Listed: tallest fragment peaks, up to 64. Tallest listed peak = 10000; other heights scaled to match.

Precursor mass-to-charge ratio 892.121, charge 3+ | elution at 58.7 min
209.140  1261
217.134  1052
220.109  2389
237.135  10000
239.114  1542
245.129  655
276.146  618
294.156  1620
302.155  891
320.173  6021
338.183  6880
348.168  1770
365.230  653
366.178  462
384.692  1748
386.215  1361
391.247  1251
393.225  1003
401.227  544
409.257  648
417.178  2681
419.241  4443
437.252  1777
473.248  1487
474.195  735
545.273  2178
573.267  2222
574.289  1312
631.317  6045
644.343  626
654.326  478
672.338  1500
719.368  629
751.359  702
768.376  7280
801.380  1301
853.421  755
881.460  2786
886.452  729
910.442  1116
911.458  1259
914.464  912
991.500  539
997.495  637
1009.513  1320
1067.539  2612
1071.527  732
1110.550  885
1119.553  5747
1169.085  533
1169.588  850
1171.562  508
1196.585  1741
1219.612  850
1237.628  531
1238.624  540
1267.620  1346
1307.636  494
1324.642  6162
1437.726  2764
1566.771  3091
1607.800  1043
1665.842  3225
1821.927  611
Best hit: VHTVPFGDGVVELGAEWIHGTSPNR
Assignment confidence: 0.99
Mods: none | Monoisotopic mass: 2673.3299 Da | Matched intensity: 81% | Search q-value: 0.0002 | Observed mass: 2673.341 Da | Order taken from the database: V1-H2, P5-F6, G7-D8, P23-R25
Peaks accounted for: 209.140 a2+, 217.134 int. PF-CO, 237.135 b2+, 239.114 int. HT, 245.129 int. PF, 320.173 b3-H2O+, 338.183 b3+, 384.692 y7++, 386.215 y3+, 409.257 a4+, 417.178 int. PFGD, 419.241 b4-H2O+, 437.252 b4+, 473.248 y4+, 573.267 int. PFGDGV, 574.289 y5+, 631.317 y6+, 719.368 y13++, 768.376 y7+, 853.421 b8+, 881.460 y8+, 886.452 p-NH3+++, 910.442 b9+, 991.500 b10-H2O+, 997.495 y19++, 1009.513 b10+, 1067.539 y9+, 1110.550 y21-H2O++, 1119.553 y21++, 1169.085 y22++, 1169.588 y22++ M+1, 1196.585 y10+, 1219.612 y23++, 1237.628 b12+, 1238.624 b12+ M+1, 1267.620 y11+, 1324.642 y12+, 1437.726 y13+, 1566.771 y14+, 1607.800 b16+, 1665.842 y15+, 1821.927 y17+

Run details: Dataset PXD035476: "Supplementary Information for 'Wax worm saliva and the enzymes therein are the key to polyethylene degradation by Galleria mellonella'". Sample species: Galleria mellonella. Saliva diluted in Tris-Cl/NaCl/DTT/glycerol buffer; tryptic peptides separated on Easy-nLC 1000 with PepMap C18 (15 cm), 60 min gradient; Q Exactive HF, data-dependent top-15 HCD, positive mode; Sequest/Proteome Discoverer search. The sample: material: saliva; time: larva; medium: beeswax. Digestion enzyme: trypsin. The instrument used was Q Exactive HF.